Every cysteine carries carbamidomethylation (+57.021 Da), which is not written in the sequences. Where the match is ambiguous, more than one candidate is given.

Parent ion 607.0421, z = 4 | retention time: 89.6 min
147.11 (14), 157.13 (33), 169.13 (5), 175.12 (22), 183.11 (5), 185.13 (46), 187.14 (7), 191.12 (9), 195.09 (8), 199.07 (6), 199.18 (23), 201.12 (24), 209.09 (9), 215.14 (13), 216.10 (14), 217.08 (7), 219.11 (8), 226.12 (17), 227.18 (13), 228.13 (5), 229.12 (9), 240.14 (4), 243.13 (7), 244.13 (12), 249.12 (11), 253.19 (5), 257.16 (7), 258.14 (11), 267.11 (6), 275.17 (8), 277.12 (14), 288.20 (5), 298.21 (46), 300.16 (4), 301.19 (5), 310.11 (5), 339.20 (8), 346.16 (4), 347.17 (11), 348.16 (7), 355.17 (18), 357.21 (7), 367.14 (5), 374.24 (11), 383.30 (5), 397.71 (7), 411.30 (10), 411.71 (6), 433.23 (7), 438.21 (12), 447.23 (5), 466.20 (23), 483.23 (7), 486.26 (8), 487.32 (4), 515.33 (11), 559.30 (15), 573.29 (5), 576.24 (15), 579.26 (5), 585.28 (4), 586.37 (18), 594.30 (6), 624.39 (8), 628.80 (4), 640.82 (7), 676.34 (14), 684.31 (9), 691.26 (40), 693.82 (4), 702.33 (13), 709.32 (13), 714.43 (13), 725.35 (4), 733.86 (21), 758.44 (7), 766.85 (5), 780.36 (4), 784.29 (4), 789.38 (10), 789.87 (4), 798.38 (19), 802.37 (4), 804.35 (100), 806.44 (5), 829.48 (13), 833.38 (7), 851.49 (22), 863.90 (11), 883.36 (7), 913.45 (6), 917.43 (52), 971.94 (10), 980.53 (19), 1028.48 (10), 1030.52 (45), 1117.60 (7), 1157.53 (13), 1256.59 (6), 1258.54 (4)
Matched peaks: b5 466.20, b7^2 355.17, y1 147.11, y9 1157.53, b7 709.32, a5 438.21, y3 374.24, y2-NH3 258.14, y8 1028.48, y11-H2O^2 684.31, b2 195.09, y2 275.17, y5 624.39, y2-H2O 257.16, y3-NH3 357.21, y7 913.45, b6 594.30, b8^2 411.71, y10 1256.59, b9^2 447.23, y12^2 766.85, b3 310.11, b4 367.14, y9^2 579.26, b11^2 585.28, y4 487.32, y10^2 628.80, y13^2 802.37, b7-H2O^2 346.16
Possible identities:
1. HGDGVKDIAFEVEDCEHIVQK [0.99]
PTMs: only the fixed ones | Elemental formula: C104H161N29O36S | Explained intensity: 20% | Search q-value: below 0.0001 | Protein's organism: Rattus norvegicus | Measured neutral mass: 2424.139 Da | Residues the ladder does not order: H1-G2, F10-E11, C15-E16

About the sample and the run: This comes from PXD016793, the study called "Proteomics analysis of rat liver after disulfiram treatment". The sample analysed here came from Rattus norvegicus. Experimental condition: strain: Sprague-Dawley; material: liver; treatment: disulfiram; dose: 100 mg/kg body weight; medium: standard diet; time: 12 weeks. Cleavage enzyme: trypsin. Instrument and fragmentation method: Q Exactive, HCD.